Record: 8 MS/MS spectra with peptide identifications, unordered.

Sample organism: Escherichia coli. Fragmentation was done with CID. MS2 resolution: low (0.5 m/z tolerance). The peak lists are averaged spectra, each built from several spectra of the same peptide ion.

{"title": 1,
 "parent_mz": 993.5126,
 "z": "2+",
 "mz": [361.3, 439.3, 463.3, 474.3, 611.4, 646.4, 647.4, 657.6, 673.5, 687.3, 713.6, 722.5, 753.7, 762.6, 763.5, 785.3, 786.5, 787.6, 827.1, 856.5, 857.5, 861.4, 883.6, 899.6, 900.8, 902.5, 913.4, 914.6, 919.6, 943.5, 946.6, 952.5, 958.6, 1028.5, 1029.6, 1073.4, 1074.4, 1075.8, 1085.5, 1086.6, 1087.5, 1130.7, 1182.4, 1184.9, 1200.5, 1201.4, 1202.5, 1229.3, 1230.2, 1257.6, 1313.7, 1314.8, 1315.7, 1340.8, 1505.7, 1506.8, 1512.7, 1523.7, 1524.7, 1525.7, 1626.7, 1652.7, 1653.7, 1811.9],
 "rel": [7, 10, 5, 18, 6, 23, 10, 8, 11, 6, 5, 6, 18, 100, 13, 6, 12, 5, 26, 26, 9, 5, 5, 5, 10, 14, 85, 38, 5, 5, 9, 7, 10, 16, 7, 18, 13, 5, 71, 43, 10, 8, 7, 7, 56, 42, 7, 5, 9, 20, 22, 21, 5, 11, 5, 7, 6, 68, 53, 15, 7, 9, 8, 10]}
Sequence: YAVEPLLDGDGPLGDLSVR
Confidence in the match: 99%
Monoisotopic mass: 1985.0106 Da | Protein match: Mannitol operon repressor (mtlR, P0AF10) | Position in protein: 74-92
Fragment ions: {"361.3": "y3", "463.3": "b4", "474.3": "y4", "646.4": "y6", "647.4": "y6 M+1", "657.6": "y13 2+", "673.5": "b6", "762.6": "y15 2+", "786.5": "b7", "787.6": "b7 M+1", "827.1": "y16 2+", "856.5": "y8", "857.5": "y8 M+1", "883.6": "b8-H2O", "913.4": "y9", "914.6": "y9 M+1", "958.6": "b9", "1028.5": "y10", "1029.6": "y10 M+1", "1073.4": "b10", "1074.4": "b10 M+1", "1085.5": "y11", "1086.6": "y11 M+1", "1130.7": "b11", "1182.4": "y12-H2O", "1200.5": "y12", "1201.4": "y12 M+1", "1313.7": "y13", "1314.8": "y13 M+1", "1340.8": "b13", "1505.7": "y15-H2O", "1506.8": "y15-NH3", "1512.7": "b15", "1523.7": "y15", "1524.7": "y15 M+1", "1652.7": "y16", "1653.7": "y16 M+1", "1811.9": "b18"}

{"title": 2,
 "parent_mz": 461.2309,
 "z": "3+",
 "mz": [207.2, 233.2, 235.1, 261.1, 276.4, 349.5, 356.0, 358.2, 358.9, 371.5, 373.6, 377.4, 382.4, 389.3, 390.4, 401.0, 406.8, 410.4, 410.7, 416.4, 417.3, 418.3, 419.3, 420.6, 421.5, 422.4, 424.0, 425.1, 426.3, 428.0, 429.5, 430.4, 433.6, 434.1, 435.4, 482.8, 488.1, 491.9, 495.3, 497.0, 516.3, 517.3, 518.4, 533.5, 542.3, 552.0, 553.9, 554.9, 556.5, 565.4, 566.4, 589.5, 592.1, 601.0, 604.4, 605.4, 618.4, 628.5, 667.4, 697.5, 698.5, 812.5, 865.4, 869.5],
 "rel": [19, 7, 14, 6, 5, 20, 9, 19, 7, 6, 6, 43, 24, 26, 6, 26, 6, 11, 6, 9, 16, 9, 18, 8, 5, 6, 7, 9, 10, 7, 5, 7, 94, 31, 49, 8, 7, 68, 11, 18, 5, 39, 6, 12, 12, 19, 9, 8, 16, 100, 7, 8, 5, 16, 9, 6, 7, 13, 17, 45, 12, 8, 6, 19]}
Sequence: YAM(ox)IGDPTGALTR
Confidence in the match: 99%
Monoisotopic mass: 1380.6708 Da | Protein match: Alkyl hydroperoxide reductase C (ahpC, P0AE08) | Position in protein: 94-106
Fragment ions: {"207.2": "a2", "235.1": "b2", "358.2": "y7 2+", "389.3": "y3", "390.4": "y3 M+1", "433.6": "b8 2+", "435.4": "y9-H2O 2+", "491.9": "y10-H2O 2+", "495.3": "b4", "517.3": "y5", "518.4": "y5 M+1", "553.9": "b11 2+", "604.4": "b12 2+", "618.4": "y6", "667.4": "b6", "865.4": "b8"}

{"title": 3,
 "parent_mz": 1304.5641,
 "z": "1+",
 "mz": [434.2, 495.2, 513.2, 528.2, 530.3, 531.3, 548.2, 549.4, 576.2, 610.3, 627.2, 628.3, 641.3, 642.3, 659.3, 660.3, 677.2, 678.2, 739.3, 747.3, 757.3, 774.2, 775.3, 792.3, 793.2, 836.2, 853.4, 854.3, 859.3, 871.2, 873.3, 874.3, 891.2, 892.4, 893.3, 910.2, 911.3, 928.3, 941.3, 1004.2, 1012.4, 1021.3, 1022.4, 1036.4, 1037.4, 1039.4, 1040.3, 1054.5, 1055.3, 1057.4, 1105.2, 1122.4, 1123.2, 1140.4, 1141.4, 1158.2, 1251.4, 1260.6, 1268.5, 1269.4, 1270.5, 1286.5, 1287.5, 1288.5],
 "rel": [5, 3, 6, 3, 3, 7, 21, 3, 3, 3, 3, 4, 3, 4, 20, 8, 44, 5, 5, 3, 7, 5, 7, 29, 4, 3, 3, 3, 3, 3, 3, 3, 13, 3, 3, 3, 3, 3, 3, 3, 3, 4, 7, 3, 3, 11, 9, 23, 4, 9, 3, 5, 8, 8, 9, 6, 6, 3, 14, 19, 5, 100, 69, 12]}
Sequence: YSYVDENGETK
Confidence in the match: 99%
Monoisotopic mass: 1303.5568 Da | Protein match: DNA-binding protein H-NS (hns, P0ACF8) | Position in protein: 97-107
Fragment ions: {"548.2": "y5", "659.3": "y6-H2O", "660.3": "y6-H2O M+1", "677.2": "y6", "678.2": "y6 M+1", "792.3": "y7", "793.2": "y7 M+1", "1039.4": "b9-H2O", "1040.3": "b9-H2O M+1", "1054.5": "y9", "1055.3": "y9 M+1", "1057.4": "b9", "1140.4": "b10-H2O", "1141.4": "y10", "1286.5": "precursor-H2O"}

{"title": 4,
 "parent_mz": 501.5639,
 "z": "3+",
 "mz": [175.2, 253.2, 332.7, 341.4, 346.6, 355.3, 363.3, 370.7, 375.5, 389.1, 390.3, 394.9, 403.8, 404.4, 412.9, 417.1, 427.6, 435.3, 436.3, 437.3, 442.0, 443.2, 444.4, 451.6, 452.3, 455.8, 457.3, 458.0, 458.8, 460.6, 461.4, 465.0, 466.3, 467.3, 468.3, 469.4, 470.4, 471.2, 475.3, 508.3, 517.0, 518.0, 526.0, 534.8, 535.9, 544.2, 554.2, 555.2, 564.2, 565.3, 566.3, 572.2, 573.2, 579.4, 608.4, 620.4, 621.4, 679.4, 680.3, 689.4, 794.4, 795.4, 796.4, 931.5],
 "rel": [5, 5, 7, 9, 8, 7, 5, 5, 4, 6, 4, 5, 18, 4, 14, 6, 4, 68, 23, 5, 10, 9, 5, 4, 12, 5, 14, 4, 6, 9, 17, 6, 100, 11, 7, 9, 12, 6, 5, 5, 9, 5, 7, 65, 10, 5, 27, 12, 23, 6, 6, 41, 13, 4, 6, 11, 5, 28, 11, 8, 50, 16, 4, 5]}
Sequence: YRDHHDDEFIR
Confidence in the match: 99%
Monoisotopic mass: 1501.6698 Da | Protein match: Universal stress protein B (uspB, P0A8S5) | Position in protein: 71-81
Fragment ions: {"175.2": "y1", "355.3": "b5 2+", "403.8": "b6-H2O 2+", "412.9": "b6 2+", "435.3": "y3", "436.3": "y3 M+1", "457.3": "y7-H2O 2+", "461.4": "b7-H2O 2+", "466.3": "y7 2+", "470.4": "b7 2+", "534.8": "y8 2+ or b8 2+", "554.2": "b4-H2O", "555.2": "b4-H2O M+1", "564.2": "y4", "565.3": "y4 M+1", "572.2": "b4", "573.2": "b4 M+1", "608.4": "b9 2+", "679.4": "y5", "680.3": "y5 M+1", "794.4": "y6", "795.4": "y6 M+1", "931.5": "y7"}

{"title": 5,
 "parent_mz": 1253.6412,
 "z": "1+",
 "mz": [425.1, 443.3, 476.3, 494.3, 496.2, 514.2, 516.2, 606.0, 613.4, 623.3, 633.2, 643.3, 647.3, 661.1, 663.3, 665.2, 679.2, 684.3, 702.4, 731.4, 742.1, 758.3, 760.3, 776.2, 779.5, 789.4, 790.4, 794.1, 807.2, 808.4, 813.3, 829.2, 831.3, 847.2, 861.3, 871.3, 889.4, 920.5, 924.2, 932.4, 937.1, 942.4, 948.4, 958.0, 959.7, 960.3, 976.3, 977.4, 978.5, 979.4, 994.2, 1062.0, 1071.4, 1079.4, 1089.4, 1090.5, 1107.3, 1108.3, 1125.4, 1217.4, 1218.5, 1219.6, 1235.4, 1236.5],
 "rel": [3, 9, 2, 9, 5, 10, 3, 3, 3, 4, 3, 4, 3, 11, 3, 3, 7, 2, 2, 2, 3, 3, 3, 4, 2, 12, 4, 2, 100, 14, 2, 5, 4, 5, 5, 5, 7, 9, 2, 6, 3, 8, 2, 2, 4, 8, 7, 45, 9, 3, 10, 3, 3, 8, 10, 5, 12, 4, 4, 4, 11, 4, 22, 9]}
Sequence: YLGLPSEEAFK
Confidence in the match: 99%
Monoisotopic mass: 1252.6340 Da | Protein match: Thioredoxin reductase (trxB, P0A9P4) | Position in protein: 119-129
Fragment ions: {"494.3": "y4", "789.4": "y7-H2O", "790.4": "y7-H2O M+1", "807.2": "y7", "920.5": "y8", "942.4": "b9-H2O", "977.4": "y9", "978.5": "y9 M+1", "1079.4": "a10", "1089.4": "b10-H2O", "1090.5": "b10-H2O M+1", "1107.3": "b10", "1108.3": "b10 M+1"}

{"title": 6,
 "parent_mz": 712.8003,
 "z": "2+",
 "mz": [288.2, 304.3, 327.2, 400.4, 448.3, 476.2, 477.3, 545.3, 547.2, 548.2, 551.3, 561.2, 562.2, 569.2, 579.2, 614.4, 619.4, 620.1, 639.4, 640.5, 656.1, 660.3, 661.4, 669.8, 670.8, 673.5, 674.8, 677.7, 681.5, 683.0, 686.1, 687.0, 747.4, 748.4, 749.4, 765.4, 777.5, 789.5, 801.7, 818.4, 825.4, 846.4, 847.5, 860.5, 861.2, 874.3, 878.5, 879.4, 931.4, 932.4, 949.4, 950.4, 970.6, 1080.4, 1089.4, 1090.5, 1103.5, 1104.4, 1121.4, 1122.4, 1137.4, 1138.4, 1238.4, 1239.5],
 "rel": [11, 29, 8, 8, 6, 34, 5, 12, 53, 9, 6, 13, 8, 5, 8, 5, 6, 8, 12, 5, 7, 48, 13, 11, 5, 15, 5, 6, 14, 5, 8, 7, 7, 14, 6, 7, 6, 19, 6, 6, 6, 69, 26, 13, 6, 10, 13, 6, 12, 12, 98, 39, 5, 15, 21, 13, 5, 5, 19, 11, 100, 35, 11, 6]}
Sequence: WTGMCGELAGDER
Confidence in the match: 99%
Monoisotopic mass: 1423.5860 Da | Protein match: Phosphoenolpyruvate-protein phosphotransferase (ptsI, P08839) | Position in protein: 498-510
Fragment ions: {"288.2": "b2", "304.3": "y2", "327.2": "b3-H2O", "448.3": "a4", "476.2": "y4 or b4", "547.2": "y5", "548.2": "y5 M+1", "551.3": "a5", "561.2": "b5-H2O", "569.2": "y11 2+", "579.2": "b5", "660.3": "y6", "661.4": "y6 M+1", "747.4": "b7-H2O", "765.4": "b7", "789.5": "y7", "846.4": "y8", "847.5": "y8 M+1", "931.4": "b9-H2O or y9-H2O", "932.4": "y9-NH3", "949.4": "y9", "950.4": "y9 M+1", "1080.4": "y10", "1103.5": "b11-H2O", "1104.4": "b11-NH3", "1121.4": "b11", "1122.4": "b11 M+1", "1137.4": "y11", "1138.4": "y11 M+1", "1238.4": "y12", "1239.5": "y12 M+1"}

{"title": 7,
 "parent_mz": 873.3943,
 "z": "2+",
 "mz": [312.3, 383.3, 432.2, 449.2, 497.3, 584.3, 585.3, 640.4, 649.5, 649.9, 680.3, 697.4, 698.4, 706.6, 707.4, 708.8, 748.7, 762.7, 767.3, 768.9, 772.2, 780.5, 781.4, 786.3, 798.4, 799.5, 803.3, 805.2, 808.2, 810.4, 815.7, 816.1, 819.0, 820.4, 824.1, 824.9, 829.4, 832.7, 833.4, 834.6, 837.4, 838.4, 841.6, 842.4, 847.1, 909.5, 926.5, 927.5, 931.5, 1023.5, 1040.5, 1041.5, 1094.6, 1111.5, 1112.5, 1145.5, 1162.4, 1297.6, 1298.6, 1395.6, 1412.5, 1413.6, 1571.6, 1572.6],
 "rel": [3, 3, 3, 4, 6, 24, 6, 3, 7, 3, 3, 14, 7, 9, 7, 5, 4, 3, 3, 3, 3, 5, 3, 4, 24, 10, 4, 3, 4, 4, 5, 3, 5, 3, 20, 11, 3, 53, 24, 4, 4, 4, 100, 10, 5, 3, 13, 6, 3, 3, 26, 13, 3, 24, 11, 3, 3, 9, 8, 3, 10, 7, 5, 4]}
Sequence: WM(ox)DWANQTLSNAHR
Confidence in the match: 98%
Monoisotopic mass: 1744.7740 Da | Protein match: Glutathione S-transferase GstB (gstB, P0ACA7) | Position in protein: 98-111
Fragment ions: {"312.3": "y2", "383.3": "y3", "449.2": "b3", "497.3": "y4", "584.3": "y5", "585.3": "y5 M+1", "649.5": "y11 2+", "680.3": "y6-NH3", "697.4": "y6", "698.4": "y6 M+1", "798.4": "y7", "799.5": "y7 M+1", "803.3": "b6-NH3", "820.4": "b6", "909.5": "y8-NH3", "926.5": "y8", "927.5": "y8 M+1", "1023.5": "y9-NH3", "1040.5": "y9", "1041.5": "y9 M+1", "1094.6": "y10-NH3", "1111.5": "y10", "1112.5": "y10 M+1", "1145.5": "b9-NH3", "1162.4": "b9", "1297.6": "y11", "1298.6": "y11 M+1", "1395.6": "y12-NH3", "1412.5": "y12", "1413.6": "y12 M+1", "1571.6": "b13", "1572.6": "b13 M+1"}

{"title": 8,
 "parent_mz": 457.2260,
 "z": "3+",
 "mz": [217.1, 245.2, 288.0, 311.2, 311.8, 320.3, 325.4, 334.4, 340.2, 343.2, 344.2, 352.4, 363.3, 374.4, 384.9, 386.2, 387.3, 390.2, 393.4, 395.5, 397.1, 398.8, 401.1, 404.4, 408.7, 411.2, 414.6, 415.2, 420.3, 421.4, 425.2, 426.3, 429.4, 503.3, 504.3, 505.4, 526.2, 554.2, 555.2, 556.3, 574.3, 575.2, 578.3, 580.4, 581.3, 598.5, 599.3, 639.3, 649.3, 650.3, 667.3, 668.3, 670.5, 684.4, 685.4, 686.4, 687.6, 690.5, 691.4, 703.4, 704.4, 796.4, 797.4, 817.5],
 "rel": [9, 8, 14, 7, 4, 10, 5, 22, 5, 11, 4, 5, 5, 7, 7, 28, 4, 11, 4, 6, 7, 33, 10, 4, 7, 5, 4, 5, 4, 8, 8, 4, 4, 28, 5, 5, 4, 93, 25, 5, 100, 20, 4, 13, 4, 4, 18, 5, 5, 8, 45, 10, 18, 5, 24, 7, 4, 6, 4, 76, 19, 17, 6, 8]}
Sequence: YFNELEAENIK
Confidence in the match: 99%
Monoisotopic mass: 1368.6561 Da | Protein match: Glucosamine-6-phosphate deaminase (nagB, P0A759) | Position in protein: 254-264
Fragment ions: {"288.0": "y5 2+", "311.2": "b2", "334.4": "b5 2+", "343.2": "y6-H2O 2+", "398.8": "b6 2+", "408.7": "y7 2+", "425.2": "b3", "503.3": "y4", "504.3": "y4 M+1", "554.2": "b4", "555.2": "b4 M+1", "574.3": "y5", "575.2": "y5 M+1", "649.3": "b5-H2O", "667.3": "b5", "668.3": "b5 M+1", "685.4": "y6-H2O", "686.4": "y6-H2O M+1", "703.4": "y6", "704.4": "y6 M+1", "796.4": "b6", "797.4": "b6 M+1"}